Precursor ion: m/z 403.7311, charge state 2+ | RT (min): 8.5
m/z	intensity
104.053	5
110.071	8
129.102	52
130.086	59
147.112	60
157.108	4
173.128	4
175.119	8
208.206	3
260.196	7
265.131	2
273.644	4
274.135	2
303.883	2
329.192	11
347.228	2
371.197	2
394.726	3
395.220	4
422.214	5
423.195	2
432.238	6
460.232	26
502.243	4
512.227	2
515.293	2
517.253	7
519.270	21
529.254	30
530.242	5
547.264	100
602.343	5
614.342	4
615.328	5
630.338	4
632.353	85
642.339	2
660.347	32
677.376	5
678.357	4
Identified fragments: 147.112 [y1 +K], 260.196 [y2 +I], 347.228 [y3 +S], 329.192 [b3 +RTA], 460.232 [b4 +M], 547.264 [b5 +S], 274.135 [b5²⁺], 660.347 [b6 +I], 129.102 [y1-H2O], 130.086 [y1-NH3], 529.254 [b5-H2O], 530.242 [b5-NH3], 265.131 [b5-H2O²⁺], 642.339 [b6-H2O], 432.238 [a4], 519.270 [a5], 632.353 [a6], 394.726 [precursor-H2O²⁺], 395.220 [precursor-NH3²⁺], 104.053 [imm. M]
Peptide: RTAMSIK, probability 0.95
Modified residues: none
Calculated mass: 805.4480 Da
Error: -0.4 ppm
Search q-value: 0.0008
Protein: Titin (TTN, Q8WZ42)
Protein positions: 31445-31451
Order taken from the database: R1-A3

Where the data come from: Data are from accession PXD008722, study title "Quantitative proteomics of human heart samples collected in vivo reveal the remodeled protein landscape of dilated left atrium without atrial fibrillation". This sample is of Homo sapiens origin. Sample conditions: material: right atrium biopsy; clinical group: mitral valve regurgitation; fraction: 2. The digestion used trypsin. Acquisition: HCD on Q Exactive.